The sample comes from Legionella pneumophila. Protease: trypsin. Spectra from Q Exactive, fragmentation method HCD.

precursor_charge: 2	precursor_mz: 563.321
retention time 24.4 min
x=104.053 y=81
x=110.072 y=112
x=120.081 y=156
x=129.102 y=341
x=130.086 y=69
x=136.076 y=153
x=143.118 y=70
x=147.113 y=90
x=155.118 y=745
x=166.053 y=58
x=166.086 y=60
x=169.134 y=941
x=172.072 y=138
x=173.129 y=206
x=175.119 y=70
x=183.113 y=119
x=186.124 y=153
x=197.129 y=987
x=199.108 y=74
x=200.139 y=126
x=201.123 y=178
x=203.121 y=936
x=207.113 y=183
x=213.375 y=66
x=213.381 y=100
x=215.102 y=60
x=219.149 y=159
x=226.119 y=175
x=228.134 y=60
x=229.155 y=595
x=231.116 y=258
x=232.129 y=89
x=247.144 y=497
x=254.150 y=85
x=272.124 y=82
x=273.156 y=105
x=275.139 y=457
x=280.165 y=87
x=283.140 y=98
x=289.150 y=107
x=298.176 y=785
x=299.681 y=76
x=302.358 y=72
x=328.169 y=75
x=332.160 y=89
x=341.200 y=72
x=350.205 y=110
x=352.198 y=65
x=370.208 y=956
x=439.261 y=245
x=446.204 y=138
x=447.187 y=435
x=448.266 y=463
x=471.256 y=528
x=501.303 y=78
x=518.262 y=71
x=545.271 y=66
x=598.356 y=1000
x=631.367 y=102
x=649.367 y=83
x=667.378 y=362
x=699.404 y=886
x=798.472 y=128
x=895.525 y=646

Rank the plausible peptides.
{"VMPVTPSGKPL": 0.99}

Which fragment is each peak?
229.155 [y2+], 501.303 [y5+], 598.356 [y6+], 299.681 [y6++], 699.404 [y7+], 350.205 [y7++], 798.472 [y8+], 895.525 [y9+], 448.266 [y9++], 231.116 [b2+], 328.169 [b3+], 341.200 [y7-H2O++], 439.261 [y9-H2O++], 203.121 [a2+], 273.156 [SGK internal], 280.165 [PVT-H2O internal], 298.176 [PVT internal], 370.208 [PSGK internal], 104.053 [Imm-M]